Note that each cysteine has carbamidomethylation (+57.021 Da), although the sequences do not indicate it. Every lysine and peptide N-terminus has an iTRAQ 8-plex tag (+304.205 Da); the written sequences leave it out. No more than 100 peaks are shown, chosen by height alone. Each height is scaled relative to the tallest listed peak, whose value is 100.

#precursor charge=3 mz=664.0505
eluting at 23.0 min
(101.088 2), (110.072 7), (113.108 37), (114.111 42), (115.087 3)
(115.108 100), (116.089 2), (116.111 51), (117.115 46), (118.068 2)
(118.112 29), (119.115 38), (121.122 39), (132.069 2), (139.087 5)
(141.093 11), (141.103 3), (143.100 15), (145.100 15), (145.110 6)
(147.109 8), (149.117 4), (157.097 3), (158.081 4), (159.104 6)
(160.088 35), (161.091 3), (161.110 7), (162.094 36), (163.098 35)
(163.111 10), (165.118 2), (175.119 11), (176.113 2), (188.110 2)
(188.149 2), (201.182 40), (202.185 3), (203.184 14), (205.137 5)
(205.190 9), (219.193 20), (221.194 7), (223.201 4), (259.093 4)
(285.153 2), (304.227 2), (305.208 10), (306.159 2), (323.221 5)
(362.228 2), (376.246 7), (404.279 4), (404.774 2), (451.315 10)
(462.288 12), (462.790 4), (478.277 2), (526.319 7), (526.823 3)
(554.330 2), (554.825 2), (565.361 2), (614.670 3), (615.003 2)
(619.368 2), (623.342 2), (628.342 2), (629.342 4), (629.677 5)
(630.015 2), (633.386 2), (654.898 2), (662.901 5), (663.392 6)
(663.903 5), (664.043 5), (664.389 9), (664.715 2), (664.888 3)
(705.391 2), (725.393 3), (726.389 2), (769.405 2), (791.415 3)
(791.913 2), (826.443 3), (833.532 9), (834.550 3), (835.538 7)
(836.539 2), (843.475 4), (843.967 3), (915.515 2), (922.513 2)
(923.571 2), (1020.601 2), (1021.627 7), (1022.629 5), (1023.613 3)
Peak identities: tag reporter = 113.108 | tag reporter = 114.111 | tag reporter = 115.108 | tag reporter = 116.111 | tag reporter = 117.115 | tag reporter = 118.112 | tag reporter = 119.115 | tag reporter = 121.122 | intact tag = 305.208 | b1 = 376.246 | b2(2+) = 404.774 | y1 = 451.315 | b3(2+) = 462.288 | b3(2+)+i = 462.790 | b4(2+) = 526.319 | b4(2+)+i = 526.823 | y2 = 565.361 | b6(2+) = 633.386 | y3 = 725.393 | y4 = 826.443 | b3 = 923.571
Ranked matches:
#1 AKDQLTCNK | 90%
PTMs: only the fixed ones
Monoisotopic mass: 1989.1445 Da
Share of listed intensity explained: 48%
Bonds covered: 8 of 8
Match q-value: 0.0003
Residues the ladder does not order: none

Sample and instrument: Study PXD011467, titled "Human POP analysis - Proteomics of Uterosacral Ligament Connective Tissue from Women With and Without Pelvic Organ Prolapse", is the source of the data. Biological source: Homo sapiens. Recorded for this sample: material: uterosacral ligament connective tissue. The digesting enzyme was trypsin. Measurements were performed with Q Exactive as the instrument.